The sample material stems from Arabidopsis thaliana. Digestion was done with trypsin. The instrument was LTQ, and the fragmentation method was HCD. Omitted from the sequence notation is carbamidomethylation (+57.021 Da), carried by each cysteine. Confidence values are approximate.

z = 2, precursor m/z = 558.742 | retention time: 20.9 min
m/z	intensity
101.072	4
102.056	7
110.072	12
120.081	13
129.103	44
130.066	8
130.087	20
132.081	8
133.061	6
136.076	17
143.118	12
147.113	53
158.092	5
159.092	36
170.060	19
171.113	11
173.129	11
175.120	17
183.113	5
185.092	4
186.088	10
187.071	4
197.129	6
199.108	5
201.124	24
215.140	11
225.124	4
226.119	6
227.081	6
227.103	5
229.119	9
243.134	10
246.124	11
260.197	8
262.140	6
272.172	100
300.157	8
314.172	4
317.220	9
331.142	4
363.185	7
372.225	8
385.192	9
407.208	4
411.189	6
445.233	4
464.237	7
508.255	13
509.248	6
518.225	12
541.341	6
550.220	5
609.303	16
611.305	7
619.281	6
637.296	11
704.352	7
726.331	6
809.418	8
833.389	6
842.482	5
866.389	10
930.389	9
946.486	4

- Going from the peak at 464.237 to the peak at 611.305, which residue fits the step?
  A difference of 147.068 is observed; it matches phenylalanine (F), residue mass 147.068.

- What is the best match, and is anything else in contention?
  WGM(ox)DFTTDK
Match probability: 0.90

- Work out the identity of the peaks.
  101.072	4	?
102.056	7	?
110.072	12	?
120.081	13	imm(F)
129.103	44	y1-18
130.066	8	?
130.087	20	y1-17
132.081	8	?
133.061	6	?
136.076	17	?
143.118	12	?
147.113	53	y1
158.092	5	?
159.092	36	imm(W)
170.060	19	?
171.113	11	?
173.129	11	?
175.120	17	?
183.113	5	?
185.092	4	?
186.088	10	?
187.071	4	?
197.129	6	?
199.108	5	?
201.124	24	?
215.140	11	?
225.124	4	?
226.119	6	?
227.081	6	?
227.103	5	?
229.119	9	?
243.134	10	?
246.124	11	?
260.197	8	?
262.140	6	y2
272.172	100	?
300.157	8	?
314.172	4	?
317.220	9	?
331.142	4	?
363.185	7	y3
372.225	8	?
385.192	9	?
407.208	4	?
411.189	6	?
445.233	4	?
464.237	7	y4
508.255	13	?
509.248	6	?
518.225	12	?
541.341	6	?
550.220	5	precursor-17(2+)
609.303	16	?
611.305	7	y5
619.281	6	?
637.296	11	?
704.352	7	?
726.331	6	y6
809.418	8	?
833.389	6	?
842.482	5	?
866.389	10	y8-64
930.389	9	y8
946.486	4	?

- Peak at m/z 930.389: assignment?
  m/z 930.389 = y8; the last 8 residues (GMDFTTDK), charge 1+.

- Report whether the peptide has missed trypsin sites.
  Zero.